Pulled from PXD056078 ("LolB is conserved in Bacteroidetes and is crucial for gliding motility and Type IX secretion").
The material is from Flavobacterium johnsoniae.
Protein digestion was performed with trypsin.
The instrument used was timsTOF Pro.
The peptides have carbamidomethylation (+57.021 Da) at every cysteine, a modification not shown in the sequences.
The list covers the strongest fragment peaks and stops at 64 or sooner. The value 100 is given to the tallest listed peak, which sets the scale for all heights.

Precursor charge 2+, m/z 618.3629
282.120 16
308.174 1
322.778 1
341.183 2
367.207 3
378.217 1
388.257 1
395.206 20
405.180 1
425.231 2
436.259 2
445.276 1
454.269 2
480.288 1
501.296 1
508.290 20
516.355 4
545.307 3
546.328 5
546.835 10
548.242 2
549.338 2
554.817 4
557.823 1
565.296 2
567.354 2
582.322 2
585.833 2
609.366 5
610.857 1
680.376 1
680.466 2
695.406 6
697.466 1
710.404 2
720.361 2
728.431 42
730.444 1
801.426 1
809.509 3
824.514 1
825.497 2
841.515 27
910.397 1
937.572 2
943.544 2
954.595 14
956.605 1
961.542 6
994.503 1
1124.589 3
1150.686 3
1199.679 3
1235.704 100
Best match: SGHIIPDKLQK (confidence 99%)
Molecular formula: C55H94N16O16; Error: +6.4 ppm; Share of listed intensity explained: 78%; Bonds covered: 8 of 10; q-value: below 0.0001; From protein: HD domain-containing protein (SAMN05444388_12514, A0A1M5W8M0); Location: 153-163; Taxon: Flavobacterium johnsoniae; Precursor neutral mass: 1234.711 Da; Order not fixed by the main ion series: S1-G2, P6-D7
Assigned peaks: prec+ (1235.70); y_6+ (728.43); y_7+ (841.52); b_4+ (395.21); b_5+ (508.29); b_3+ (282.12); y_8+ (954.60); b_9+ (961.54); y_9++ (546.33); y_4+ (516.36); a_4+ (367.21); b_10++ (545.31); b_7+ (720.36); internal-PDKLQ (582.32); internal-IPDK (454.27); y_8-NH3+ (937.57); b_9-H2O+ (943.54); internal-PDK (341.18); y_3+ (388.26); internal-GHI (308.17)